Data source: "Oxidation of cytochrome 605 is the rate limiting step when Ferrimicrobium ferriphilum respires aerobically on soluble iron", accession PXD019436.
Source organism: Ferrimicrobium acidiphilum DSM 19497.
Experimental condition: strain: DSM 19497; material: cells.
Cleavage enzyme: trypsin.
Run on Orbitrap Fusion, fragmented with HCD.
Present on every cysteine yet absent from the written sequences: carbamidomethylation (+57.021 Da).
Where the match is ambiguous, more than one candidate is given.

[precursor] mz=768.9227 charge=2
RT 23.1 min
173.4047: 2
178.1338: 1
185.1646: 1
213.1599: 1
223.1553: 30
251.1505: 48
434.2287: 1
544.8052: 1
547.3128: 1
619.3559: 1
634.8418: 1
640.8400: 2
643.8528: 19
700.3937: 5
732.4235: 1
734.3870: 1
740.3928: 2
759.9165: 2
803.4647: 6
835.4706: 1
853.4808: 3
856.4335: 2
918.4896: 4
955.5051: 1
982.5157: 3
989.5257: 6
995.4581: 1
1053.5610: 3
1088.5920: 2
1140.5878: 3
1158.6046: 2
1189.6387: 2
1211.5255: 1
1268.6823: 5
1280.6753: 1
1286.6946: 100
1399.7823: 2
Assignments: a2 = 223.1553; b2 = 251.1505; y4 = 434.2287; y11^2 = 544.8052; y5 = 547.3128; b6 = 619.3559; y13-18^2 = 634.8418; y13^2 = 643.8528; y14^2 = 700.3937; y7 = 732.4235; b7 = 734.3870; parent-18^2 = 759.9165; y8 = 803.4647; y9 = 918.4896; y10 = 989.5257; y11 = 1088.5920; y12 = 1189.6387; y13-18 = 1268.6823; y13 = 1286.6946; y14 = 1399.7823
Likeliest peptide: HLPTVADAGKIEASK, probability 99%
Chemical formula: C67H113N19O22
Precursor error: +0.1 ppm
Intensity explained: 88%
Bond coverage: 10 of 14
Taxon: Ferrimicrobium acidiphilum